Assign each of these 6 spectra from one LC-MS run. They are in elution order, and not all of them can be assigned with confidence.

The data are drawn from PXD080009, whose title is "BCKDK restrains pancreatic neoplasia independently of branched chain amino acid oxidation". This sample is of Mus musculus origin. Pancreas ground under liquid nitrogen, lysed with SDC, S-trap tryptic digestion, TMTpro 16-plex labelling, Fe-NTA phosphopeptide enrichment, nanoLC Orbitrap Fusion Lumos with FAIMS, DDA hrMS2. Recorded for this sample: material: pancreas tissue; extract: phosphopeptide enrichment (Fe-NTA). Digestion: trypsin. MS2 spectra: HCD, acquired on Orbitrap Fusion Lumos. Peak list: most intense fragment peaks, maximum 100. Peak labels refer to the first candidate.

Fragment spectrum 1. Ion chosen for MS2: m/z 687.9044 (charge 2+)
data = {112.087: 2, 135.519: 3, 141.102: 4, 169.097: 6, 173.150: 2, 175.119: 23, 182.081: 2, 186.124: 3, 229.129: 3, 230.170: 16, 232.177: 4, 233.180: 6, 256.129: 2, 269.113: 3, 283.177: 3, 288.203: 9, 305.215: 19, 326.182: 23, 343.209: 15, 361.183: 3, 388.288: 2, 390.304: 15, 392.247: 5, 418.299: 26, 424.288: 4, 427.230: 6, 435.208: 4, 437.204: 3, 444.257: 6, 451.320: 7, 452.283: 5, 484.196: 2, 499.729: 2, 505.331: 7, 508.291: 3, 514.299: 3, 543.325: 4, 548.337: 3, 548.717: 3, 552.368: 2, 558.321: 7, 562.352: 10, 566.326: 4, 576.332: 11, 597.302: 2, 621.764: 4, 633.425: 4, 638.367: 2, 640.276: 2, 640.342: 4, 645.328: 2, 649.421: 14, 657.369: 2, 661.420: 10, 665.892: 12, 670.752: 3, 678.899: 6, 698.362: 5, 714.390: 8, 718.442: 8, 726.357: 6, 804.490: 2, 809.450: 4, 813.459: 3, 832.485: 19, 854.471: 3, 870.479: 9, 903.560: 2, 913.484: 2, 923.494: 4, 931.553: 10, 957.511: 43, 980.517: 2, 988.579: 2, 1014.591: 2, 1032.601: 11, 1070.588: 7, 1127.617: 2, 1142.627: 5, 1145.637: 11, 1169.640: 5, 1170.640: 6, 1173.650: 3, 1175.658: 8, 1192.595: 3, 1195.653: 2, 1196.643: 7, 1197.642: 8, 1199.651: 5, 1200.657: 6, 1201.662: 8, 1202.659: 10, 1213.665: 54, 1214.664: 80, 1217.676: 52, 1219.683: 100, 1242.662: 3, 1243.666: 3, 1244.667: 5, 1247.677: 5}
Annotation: 175.119: y(1) +R, 343.209: y(3) +PA, 444.257: y(4) +T, 543.325: y(5) +V, 657.369: y(6) +N, 714.390: y(7) +G, 813.459: y(8) +V, 870.479: y(9) +G, 957.511: y(10) +S, 418.299: b(1) +(tmtpro)-I, 505.331: b(2) +S, 562.352: b(3) +G, 661.420: b(4) +V, 718.442: b(5) +G, 832.485: b(6) +N, 931.553: b(7) +V, 1032.601: b(8) +T, 229.129: y(2)-NH3, 326.182: y(3)-NH3, 427.230: y(4)-NH3, 640.342: y(6)-NH3, 1014.591: b(8)-H2O, 390.304: a(1), 633.425: a(4), 804.490: a(6), 903.560: a(7), 678.899: precursor-H2O 2+, 112.087: Imm-R-NH3, 305.215: intact tag
Peptide matches:
1. (tmtpro)-ISGVGNVTPAR (prob. 0.99)
Mass error: -0.7 ppm | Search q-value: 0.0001 | Measured neutral mass: 1373.794 Da

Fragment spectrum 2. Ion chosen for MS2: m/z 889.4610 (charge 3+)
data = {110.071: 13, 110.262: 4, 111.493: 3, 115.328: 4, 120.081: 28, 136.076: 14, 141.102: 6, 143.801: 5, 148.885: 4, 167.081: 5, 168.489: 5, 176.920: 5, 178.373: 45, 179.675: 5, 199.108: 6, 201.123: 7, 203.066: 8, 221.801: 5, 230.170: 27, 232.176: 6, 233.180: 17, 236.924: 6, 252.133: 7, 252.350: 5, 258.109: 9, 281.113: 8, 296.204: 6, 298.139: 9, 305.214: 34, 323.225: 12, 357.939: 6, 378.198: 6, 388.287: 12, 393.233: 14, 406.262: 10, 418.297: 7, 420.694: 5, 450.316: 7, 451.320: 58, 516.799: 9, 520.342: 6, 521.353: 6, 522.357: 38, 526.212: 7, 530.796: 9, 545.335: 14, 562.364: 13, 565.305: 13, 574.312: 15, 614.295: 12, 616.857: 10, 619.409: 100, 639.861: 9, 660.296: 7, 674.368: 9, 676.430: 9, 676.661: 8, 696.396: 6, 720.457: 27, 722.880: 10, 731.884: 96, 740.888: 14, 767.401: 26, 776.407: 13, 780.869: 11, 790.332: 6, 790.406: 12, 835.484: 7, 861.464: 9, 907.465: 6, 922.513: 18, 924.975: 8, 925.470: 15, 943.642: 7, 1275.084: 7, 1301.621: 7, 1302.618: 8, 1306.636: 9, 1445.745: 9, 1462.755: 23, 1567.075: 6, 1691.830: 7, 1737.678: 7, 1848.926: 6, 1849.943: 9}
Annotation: 451.320: y(1) +K(tmtpro), 522.357: y(2) +A, 619.409: y(3) +P, 720.457: y(4) +T, 835.484: y(5) +D, 922.513: y(6) +S, 406.262: b(1) +(tmtpro)-T, 562.364: b(2) +R, 780.869: b(11) 2+, 545.335: b(2)-NH3, 393.233: b(5)-H3PO4 2+, 530.796: b(7)-H3PO4 2+, 574.312: b(8)-H3PO4 2+, 614.295: b(8)-H2O 2+, 674.368: b(10)-H3PO4 2+, 1462.755: b(11)-H3PO4, 731.884: b(11)-H3PO4 2+, 767.401: b(12)-H3PO4 2+, 1848.926: b(15)-H3PO4, 924.975: b(15)-H3PO4 2+, 199.108: int. TP, 201.123: int. SL, 203.066: int. SD, 120.081: Imm-F, 305.214: intact tag, 925.470: b(15)-H3PO4 2+ 13C, 1849.943: b(15)-H3PO4 13C
Peptide matches:
1. (tmtpro)-TRPGS(ph)FQSLSDALSDTPAK(tmtpro) (prob. 0.98)
Mass error: +0.1 ppm | Measured neutral mass: 2665.361 Da

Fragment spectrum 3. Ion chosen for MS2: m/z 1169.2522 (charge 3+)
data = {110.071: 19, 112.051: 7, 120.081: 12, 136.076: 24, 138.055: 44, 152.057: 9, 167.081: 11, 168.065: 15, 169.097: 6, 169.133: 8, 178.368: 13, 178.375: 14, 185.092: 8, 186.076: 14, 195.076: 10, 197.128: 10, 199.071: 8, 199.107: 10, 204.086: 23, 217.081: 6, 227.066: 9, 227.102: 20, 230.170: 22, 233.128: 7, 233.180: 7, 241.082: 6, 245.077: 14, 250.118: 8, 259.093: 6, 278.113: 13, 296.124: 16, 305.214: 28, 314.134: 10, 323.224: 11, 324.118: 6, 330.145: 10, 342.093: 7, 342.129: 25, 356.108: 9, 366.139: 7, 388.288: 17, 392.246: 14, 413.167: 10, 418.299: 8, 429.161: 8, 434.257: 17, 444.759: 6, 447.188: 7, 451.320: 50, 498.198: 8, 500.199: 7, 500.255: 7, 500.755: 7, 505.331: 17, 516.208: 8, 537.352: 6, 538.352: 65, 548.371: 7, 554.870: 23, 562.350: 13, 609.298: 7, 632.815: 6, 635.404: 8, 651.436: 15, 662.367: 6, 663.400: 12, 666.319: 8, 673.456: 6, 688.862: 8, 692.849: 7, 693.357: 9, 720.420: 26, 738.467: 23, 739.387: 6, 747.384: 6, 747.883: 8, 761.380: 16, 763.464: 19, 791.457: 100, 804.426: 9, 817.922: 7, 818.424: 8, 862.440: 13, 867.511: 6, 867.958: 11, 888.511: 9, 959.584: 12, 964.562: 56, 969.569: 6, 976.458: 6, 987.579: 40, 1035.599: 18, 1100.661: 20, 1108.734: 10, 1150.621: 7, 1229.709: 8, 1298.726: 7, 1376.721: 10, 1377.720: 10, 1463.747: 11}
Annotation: 451.320: y(1) +K(tmtpro), 538.352: y(2) +S, 651.436: y(3) +I, 738.467: y(4) +S, 867.511: y(5) +E, 434.257: y(5) 2+, 964.562: y(6) +P, 1035.599: y(7) +A, 1150.621: y(8) +D, 1376.721: y(10) +PE, 688.862: y(10) 2+, 1463.747: y(11) +S, 392.246: b(1) +(tmtpro)-S, 505.331: b(2) +L, 562.350: b(3) +G, 663.400: b(4) +T, 720.420: b(5) +G, 791.457: b(6) +A, 888.511: b(7) +P, 987.579: b(8) +V, 1100.661: b(9) +I, 1229.709: b(10) +E, 969.569: b(8)-H2O, 1298.726: b(11)-H3PO4, 635.404: a(4), 763.464: a(6), 959.584: a(8), 167.081: int. SP-H2O, 169.097: int. AP, 169.133: int. PV-CO, 185.092: int. SP, 197.128: int. PV, 199.071: int. ES-H2O, 199.107: int. PE-CO, 217.081: int. ES, 227.066: int. ED-H2O, 227.102: int. PE, 245.077: int. ED, 296.124: int. SPE-H2O, 314.134: int. SPE, 324.118: int. PED-H2O, 342.129: int. PED, 413.167: int. PEDA, 429.161: int. SPED, 447.188: int. PYGE, 136.076: Imm-Y, 305.214: intact tag, 1377.720: y(10) 13C
Peptide matches:
1. (tmtpro)-SLGTGAPVIES(ph)PYGESISPEDAPESISK(tmtpro) (prob. 0.90)
Mass error: -1.8 ppm | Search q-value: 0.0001 | Measured neutral mass: 3504.735 Da

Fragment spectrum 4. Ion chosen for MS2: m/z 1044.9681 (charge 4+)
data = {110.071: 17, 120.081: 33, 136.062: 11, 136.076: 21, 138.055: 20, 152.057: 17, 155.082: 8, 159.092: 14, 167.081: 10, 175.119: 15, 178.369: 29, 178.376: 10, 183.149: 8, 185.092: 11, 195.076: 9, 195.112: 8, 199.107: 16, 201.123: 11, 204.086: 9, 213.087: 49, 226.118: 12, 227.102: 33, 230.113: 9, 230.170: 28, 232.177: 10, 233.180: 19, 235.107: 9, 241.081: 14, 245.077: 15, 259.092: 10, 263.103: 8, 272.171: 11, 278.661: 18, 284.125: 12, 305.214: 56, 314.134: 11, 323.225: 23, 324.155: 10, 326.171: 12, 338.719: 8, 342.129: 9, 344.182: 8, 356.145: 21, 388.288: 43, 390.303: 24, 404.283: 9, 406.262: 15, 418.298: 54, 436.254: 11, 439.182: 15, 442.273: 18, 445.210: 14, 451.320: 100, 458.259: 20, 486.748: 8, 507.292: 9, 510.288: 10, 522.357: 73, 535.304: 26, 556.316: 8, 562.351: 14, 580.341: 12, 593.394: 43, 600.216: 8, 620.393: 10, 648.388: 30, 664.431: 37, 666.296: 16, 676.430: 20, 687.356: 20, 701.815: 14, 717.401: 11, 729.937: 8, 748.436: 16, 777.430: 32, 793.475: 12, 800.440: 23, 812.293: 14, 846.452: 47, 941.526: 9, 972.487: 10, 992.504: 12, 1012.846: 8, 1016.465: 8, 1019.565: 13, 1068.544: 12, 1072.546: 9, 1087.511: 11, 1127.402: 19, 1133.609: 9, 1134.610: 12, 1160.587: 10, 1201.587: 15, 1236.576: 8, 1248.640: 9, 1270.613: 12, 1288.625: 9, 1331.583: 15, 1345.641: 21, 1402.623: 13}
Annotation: 451.320: y(1) +K(tmtpro), 522.357: y(2) +A, 593.394: y(3) +A, 664.431: y(4) +A, 793.475: y(5) +E, 1019.565: y(7) +PE, 510.288: y(7) 2+, 1133.609: y(9) +GG, 1248.640: y(10) +D, 406.262: b(1) +(tmtpro)-T, 535.304: b(2) +E, 648.388: b(3) +L, 777.430: b(4) +E, 846.452: b(5)-H3PO4, 1072.546: b(7)-H3PO4, 1201.587: b(8)-H3PO4, 1288.625: b(9)-H3PO4, 1345.641: b(10)-H3PO4, 620.393: a(3), 284.125: int. GPE, 324.155: int. PPE, 342.129: int. PED, 356.145: int. PEE, 439.182: int. PPED, 600.216: int. PEDEE, 120.081: Imm-F, 305.214: intact tag, 1134.610: y(9) 13C
Peptide matches:
1. (tmtpro)-TELES(ph)PEESGPPEDEEDAEDFVIDGGPEEAAAK(tmtpro) (prob. 0.99)
Mass error: -4.1 ppm | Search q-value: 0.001 | Measured neutral mass: 4175.843 Da

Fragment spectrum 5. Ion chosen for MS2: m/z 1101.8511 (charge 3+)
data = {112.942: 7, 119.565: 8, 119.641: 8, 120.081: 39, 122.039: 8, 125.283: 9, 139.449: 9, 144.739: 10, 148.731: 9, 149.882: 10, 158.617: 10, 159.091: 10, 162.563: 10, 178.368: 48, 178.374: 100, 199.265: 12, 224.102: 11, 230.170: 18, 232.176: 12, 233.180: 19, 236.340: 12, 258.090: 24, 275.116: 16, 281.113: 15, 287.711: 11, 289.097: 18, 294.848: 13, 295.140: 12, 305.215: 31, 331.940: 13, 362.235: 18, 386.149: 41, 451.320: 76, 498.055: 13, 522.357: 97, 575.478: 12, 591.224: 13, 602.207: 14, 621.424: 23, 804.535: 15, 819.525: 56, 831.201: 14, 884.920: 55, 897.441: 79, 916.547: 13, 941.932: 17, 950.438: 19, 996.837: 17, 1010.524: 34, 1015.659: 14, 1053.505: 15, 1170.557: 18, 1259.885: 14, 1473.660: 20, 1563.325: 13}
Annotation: 451.320: y(1) +K(tmtpro), 522.357: y(2) +A, 621.424: y(3) +V, 819.525: y(5) +PT, 362.235: b(1) +(tmtpro)-G, 897.441: b(5), 1010.524: b(6) +I, 1170.557: b(7) +C(cam), 1473.660: b(10) +STD, 386.149: int. PC(cam)Q, 120.081: Imm-F, 159.091: Imm-W, 305.215: intact tag
Peptide matches:
1. (tmtpro)-GFWSDIC(cam)STDSPC(cam)QMQLS(ph)PTVAK(tmtpro) (prob. 0.85)
2. other (prob. 0.15)
Mass error: +0.2 ppm | Measured neutral mass: 3302.531 Da

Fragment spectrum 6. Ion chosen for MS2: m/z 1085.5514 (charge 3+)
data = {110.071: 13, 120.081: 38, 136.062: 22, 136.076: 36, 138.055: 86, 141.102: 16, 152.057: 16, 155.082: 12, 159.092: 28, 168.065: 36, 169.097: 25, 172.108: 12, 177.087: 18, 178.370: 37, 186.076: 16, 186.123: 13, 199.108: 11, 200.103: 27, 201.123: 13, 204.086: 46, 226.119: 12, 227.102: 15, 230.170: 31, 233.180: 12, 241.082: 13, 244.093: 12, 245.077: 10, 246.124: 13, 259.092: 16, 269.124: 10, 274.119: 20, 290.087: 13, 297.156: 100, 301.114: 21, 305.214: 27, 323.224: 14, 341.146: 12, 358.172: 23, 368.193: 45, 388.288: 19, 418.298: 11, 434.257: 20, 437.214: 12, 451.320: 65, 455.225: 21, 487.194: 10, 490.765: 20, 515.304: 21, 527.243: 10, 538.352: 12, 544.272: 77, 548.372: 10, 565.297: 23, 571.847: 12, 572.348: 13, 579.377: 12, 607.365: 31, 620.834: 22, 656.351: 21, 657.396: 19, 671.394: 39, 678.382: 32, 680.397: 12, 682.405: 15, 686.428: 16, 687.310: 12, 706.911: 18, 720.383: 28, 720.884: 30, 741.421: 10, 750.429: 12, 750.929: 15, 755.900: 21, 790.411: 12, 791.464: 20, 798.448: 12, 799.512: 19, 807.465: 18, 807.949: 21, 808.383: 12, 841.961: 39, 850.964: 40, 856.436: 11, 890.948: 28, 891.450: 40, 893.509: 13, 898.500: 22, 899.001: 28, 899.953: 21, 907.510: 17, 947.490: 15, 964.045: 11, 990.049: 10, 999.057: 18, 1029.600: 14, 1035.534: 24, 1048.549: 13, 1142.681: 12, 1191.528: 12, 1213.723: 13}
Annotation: 177.087: y(2) +SA, 544.272: y(6), 620.834: b(8) 2+, 656.351: b(9) 2+ +A, 720.383: b(10) 2+ +Q, 755.900: b(11) 2+ +A, 856.436: b(13) 2+ +SN, 899.953: b(14) 2+ +S, 358.172: y(4)-H2O, 527.243: y(6)-NH3, 686.428: b(4)-H3PO4, 799.512: b(5)-H3PO4, 490.765: b(6)-H2O 2+, 1029.600: b(7)-H3PO4, 515.304: b(7)-H3PO4 2+, 1142.681: b(8)-H3PO4, 571.847: b(8)-H3PO4 2+, 1213.723: b(9)-H3PO4, 607.365: b(9)-H3PO4 2+, 671.394: b(10)-H3PO4 2+, 706.911: b(11)-H3PO4 2+, 750.429: b(12)-H3PO4 2+, 790.411: b(12)-H2O 2+, 850.964: b(14)-H3PO4 2+, 890.948: b(14)-H2O 2+, 907.510: b(15)-H3PO4 2+, 947.490: b(15)-H2O 2+, 964.045: b(16)-H3PO4 2+, 297.156: int. PAQ, 301.114: int. GQD, 368.193: int. PAQA, 455.225: int. PAQAS, 487.194: int. WGQD, 159.092: Imm-W, 305.214: intact tag, 572.348: b(8)-H3PO4 2+ 13C, 720.884: b(10) 2+ 13C, 750.929: b(12)-H3PO4 2+ 13C, 891.450: b(14)-H2O 2+ 13C
Peptide matches:
1. (tmtpro)-GRVS(ph)ITELAQASNSLISWGQDLPAQASA (prob. 0.75)
2. (tmtpro)-GRVSIT(ph)ELAQASNSLISWGQDLPAQASA (prob. 0.20)
Measured neutral mass: 3253.632 Da